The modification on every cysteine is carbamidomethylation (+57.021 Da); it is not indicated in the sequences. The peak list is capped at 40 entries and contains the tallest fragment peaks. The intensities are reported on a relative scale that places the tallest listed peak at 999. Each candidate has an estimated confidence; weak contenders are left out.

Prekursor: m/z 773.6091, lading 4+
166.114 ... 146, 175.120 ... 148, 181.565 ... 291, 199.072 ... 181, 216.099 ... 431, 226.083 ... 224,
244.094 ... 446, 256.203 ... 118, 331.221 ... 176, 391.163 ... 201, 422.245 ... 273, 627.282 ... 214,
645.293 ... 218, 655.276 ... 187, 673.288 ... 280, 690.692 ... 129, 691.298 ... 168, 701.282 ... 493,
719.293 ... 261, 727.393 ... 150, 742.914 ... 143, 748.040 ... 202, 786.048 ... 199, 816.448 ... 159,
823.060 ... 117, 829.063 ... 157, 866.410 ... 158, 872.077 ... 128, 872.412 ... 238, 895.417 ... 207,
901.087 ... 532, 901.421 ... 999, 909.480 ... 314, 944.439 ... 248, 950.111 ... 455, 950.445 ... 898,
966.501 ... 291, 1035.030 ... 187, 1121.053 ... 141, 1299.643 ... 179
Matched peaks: 175.12 -> y1 +R, 331.22 -> y2 +R, 166.11 -> y2++, 422.25 -> y7++, 742.91 -> y13++, 816.45 -> y14++ +F, 909.48 -> y16++ +GE, 966.50 -> y17++ +N, 1035.03 -> y18++ +H, 1121.05 -> y20++ +GD, 786.05 -> y21+++ +D, 829.06 -> y22+++ +E, 872.08 -> y23+++ +E, 901.09 -> y24+++ +S, 950.11 -> y25+++ +F, 244.09 -> b2 +NE, 391.16 -> b3 +F, 727.39 -> y6-NH3, 226.08 -> b2-H2O, 216.10 -> a2, 872.41 -> y23+++ M+1, 901.42 -> y24+++ M+1, 950.45 -> y25+++ M+1
Likeliest peptide: NEFSEEDGDHNGEFSGK(+42.01)LVDVLGQDRR, very high, 99%
Chemical formula: C129H195N39O50
Calculated mass: 3090.3915 Da
Share of listed intensity explained: 66%
Cleavages seen: 14 of 26
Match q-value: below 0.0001
From protein: eIF-2-alpha kinase activator GCN1 (GCN1, P33892)
Position in protein: 1801-1827
Species: Saccharomyces cerevisiae
Residues the ladder does not order: N1-E2, G8-D9, G12-E13, S15-D20, V21-D25

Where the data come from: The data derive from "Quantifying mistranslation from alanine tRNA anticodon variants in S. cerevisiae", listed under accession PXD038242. The sample under study is from Saccharomyces cerevisiae. Peptides were produced with trypsin as the protease. Instrument: Orbitrap Eclipse; fragmentation: HCD.